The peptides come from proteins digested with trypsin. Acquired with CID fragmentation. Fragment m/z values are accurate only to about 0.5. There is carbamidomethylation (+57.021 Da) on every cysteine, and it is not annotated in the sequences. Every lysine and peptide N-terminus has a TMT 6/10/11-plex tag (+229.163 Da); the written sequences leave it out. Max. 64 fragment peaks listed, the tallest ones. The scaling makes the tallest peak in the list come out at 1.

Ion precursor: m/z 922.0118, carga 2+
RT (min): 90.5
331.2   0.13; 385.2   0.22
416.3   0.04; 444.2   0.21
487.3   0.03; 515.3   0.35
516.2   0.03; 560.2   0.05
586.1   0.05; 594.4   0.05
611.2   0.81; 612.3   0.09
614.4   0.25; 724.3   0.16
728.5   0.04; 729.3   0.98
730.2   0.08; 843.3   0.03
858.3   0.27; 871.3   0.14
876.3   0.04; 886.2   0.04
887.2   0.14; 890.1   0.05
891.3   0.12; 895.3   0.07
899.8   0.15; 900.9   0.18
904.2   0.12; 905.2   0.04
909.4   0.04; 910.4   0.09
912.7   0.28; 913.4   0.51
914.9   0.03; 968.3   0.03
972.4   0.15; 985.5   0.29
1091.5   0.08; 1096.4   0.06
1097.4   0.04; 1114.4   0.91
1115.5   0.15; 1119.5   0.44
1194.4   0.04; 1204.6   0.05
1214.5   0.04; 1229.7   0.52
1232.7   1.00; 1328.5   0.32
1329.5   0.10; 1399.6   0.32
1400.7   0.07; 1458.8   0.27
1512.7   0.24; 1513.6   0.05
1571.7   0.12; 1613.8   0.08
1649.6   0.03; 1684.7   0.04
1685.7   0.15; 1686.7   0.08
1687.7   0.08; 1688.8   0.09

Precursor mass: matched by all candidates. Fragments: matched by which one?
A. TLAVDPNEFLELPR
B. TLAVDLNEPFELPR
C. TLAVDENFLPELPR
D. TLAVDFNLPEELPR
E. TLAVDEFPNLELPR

The peptide is TLAVDENFLPELPR (C). Compare the matched b and y ions: 14 for A, 15 for B, 21 for C, 15 for D and 16 for E.

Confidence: confident
Marked peaks: 1232.7 -> b9, 729.3 -> b5, 1114.4 -> y9, 611.2 -> y5, 1229.7 -> y10, 1119.5 -> b8, 515.3 -> b3, 1328.5 -> y11, 1399.6 -> y12, 985.5 -> y8, 912.7 -> parent-H2O²⁺, 858.3 -> b6, 1458.8 -> b11, 614.4 -> b4, 1512.7 -> y13, 385.2 -> y3, 444.2 -> b2, 724.3 -> y6, 1115.5 -> y9 M+1, 972.4 -> b7, 871.3 -> y7, 331.2 -> b1, 1571.7 -> b12, 612.3 -> y5 M+1, 730.2 -> b5 M+1, 1091.5 -> a8, 1400.7 -> y12 M+1, 1096.4 -> y9-H2O, 594.4 -> y5-NH3, 1204.6 -> a9, 1513.6 -> y13 M+1, 586.1 -> a4, 1214.5 -> b9-H2O, 416.3 -> a2, 487.3 -> a3, 968.3 -> y8-NH3, 516.2 -> b3 M+1